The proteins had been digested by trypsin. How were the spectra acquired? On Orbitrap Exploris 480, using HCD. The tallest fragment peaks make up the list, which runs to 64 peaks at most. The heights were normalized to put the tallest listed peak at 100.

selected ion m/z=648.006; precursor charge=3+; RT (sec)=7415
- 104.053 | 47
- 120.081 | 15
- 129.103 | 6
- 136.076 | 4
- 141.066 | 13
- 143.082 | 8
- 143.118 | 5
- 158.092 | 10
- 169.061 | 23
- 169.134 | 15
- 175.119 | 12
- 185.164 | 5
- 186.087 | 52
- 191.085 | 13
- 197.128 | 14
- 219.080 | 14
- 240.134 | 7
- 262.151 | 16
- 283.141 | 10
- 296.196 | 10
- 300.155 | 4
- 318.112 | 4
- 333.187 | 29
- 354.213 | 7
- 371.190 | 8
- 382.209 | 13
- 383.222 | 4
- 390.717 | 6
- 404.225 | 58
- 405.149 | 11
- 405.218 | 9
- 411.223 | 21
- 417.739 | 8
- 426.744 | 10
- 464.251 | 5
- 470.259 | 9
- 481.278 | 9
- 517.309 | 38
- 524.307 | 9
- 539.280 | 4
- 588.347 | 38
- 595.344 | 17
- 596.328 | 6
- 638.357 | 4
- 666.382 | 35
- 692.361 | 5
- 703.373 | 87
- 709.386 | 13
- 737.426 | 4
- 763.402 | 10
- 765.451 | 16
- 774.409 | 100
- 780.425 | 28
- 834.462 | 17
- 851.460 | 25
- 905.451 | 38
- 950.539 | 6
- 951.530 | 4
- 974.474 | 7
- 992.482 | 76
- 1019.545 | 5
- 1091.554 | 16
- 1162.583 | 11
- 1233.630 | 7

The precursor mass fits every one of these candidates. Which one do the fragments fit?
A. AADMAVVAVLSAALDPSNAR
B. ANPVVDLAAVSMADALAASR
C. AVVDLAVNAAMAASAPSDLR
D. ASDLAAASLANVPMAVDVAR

Option B. How many b and y ions match? 2 for A, 21 for B, 1 for C and 1 for D.

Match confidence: very strong, 99%
Annotated peaks:
| m/z | ion |
|---|---|
| 104.053 | immonium M |
| 143.082 | int. AA |
| 158.092 | a2 |
| 169.061 | b2-NH3 |
| 169.134 | int. PV-CO |
| 175.119 | y1 |
| 186.087 | b2 |
| 191.085 | int. SM-CO |
| 197.128 | int. PV |
| 219.080 | int. SM |
| 262.151 | y2 |
| 283.141 | b3 |
| 296.196 | int. PVV |
| 300.155 | int. DLA |
| 318.112 | int. MAD |
| 333.187 | y3 |
| 354.213 | a4 |
| 371.190 | int. DLAA |
| 382.209 | b4 |
| 404.225 | y4 |
| 411.223 | int. PVVD |
| 464.251 | b5-NH3 |
| 481.278 | b5 |
| 517.309 | y5 |
| 524.307 | int. PVVDL |
| 588.347 | y6 |
| 595.344 | int. PVVDLA |
| 692.361 | b7-NH3 |
| 703.373 | y7 |
| 709.386 | b7 |
| 763.402 | b8-NH3 |
| 774.409 | y8 |
| 780.425 | b8 |
| 851.460 | b9 |
| 905.451 | y9 |
| 950.539 | b10 |
| 974.474 | y10-H2O |
| 992.482 | y10 |
| 1019.545 | b11-H2O |
| 1091.554 | y11 |
| 1162.583 | y12 |
| 1233.630 | y13 |